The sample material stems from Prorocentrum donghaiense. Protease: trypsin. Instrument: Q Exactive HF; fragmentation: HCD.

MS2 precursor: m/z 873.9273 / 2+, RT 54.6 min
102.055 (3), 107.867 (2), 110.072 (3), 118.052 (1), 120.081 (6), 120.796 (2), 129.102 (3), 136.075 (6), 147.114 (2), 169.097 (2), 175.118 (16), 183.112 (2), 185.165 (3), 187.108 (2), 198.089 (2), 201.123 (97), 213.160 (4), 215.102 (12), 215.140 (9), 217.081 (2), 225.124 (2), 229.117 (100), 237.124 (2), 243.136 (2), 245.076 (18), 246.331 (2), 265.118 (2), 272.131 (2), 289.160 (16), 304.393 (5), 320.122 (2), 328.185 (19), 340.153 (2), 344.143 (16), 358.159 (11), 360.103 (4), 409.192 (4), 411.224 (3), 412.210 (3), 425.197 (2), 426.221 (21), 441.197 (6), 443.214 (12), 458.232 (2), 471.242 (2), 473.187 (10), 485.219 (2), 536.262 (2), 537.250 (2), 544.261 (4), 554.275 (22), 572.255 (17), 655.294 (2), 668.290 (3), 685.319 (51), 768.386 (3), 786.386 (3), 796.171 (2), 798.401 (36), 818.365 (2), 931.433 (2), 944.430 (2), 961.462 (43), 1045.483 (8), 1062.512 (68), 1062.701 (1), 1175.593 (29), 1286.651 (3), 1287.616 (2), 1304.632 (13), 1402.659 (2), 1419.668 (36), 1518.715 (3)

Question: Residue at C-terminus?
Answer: Arginine, R.

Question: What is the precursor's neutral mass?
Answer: The calculation (m/z − 1.00728) × 2 returns 1745.840 Da.

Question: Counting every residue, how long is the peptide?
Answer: 14 residues in total.

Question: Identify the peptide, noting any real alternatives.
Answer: DLVDELTYIMQHNR
ID confidence: 0.99

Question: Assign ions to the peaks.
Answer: [(102.06, "imm E"), (110.07, "imm H"), (136.08, "imm Y"), (175.12, "y1"), (185.17, "int LV-CO"), (187.11, "int VD-CO"), (201.12, "a2"), (213.16, "int LV"), (215.10, "int VD"), (215.14, "int LT"), (217.08, "int DE-CO"), (229.12, "b2"), (237.12, "int TY-CO"), (245.08, "int DE"), (265.12, "int TY"), (272.13, "y2-NH3"), (289.16, "y2"), (328.19, "b3"), (344.14, "int VDE"), (358.16, "int DEL"), (409.19, "y3-NH3"), (425.20, "b4-H2O"), (426.22, "y3"), (443.21, "b4"), (537.25, "y4-NH3"), (544.26, "a5"), (554.28, "y4"), (572.26, "b5"), (668.29, "y5-NH3"), (685.32, "y5"), (786.39, "b7"), (798.40, "y6"), (931.43, "b8-H2O"), (944.43, "y7-NH3"), (961.46, "y7"), (1045.48, "y8-NH3"), (1062.51, "y8"), (1175.59, "y9"), (1287.62, "y10-NH3"), (1304.63, "y10"), (1419.67, "y11"), (1518.72, "y12")]

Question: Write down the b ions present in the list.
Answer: b2, b3, b4, b5 and b7.

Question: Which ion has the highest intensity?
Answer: The signal at m/z 229.117 is annotated b2: the first 2 residues (DL), charge 1+.